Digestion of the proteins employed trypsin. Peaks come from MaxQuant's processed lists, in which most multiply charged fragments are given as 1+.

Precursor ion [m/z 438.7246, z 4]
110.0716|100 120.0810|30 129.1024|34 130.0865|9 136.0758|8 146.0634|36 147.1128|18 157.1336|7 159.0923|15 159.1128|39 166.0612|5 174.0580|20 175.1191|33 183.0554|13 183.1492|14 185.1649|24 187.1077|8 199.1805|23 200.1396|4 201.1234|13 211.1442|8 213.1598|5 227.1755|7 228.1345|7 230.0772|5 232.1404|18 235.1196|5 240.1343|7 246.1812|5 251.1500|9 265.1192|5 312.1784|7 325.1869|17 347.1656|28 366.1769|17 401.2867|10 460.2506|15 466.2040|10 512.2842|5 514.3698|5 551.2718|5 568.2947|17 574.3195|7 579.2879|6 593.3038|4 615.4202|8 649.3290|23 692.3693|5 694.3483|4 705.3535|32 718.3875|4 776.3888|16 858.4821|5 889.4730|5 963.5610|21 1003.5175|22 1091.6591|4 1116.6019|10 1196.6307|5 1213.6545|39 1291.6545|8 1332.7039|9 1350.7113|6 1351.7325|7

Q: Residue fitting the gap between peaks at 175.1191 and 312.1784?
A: Observed difference: 137.0593. Matching residue: histidine (H). Residue mass: 137.0589.

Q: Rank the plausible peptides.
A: [Acetyl]-MDLHPLNLAHQQHR
Confidence in the match: 99%
Also possible: none in contention

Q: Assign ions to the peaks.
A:
- 110.07: H immonium
- 1213.65: y10
- 146.06: a1
- 175.12: y1
- 705.35: y5
- 1003.52: y8
- 174.06: b1
- 325.19: PLN internal
- 568.29: y4
- 366.18: b6-H2O++
- 776.39: y6
- 183.15: PL-CO internal
- 1116.60: y9
- 251.15: LH internal
- 211.14: PL internal
- 228.13: LN internal
- 312.18: y2
- 1350.71: y11
- 889.47: y7
- 1196.63: y10-NH3
- 551.27: y4-NH3
- 235.12: HP internal
- 200.14: LN-CO internal

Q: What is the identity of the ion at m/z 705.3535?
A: m/z 705.3535 is assigned as y5, that is, the last 5 residues (HQQHR), charge 1+.

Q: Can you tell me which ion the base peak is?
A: m/z 110.0716: H immonium, the immonium ion of histidine.

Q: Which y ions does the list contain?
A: y1, y2, y4, y5, y6, y7, y8, y9, y10 and y11.

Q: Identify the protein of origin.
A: SFRICE_027285 (SFRICE_027285, A0A2H1WAC3, Spodoptera frugiperda), residues 1 to 14 (shared; other genes: 1).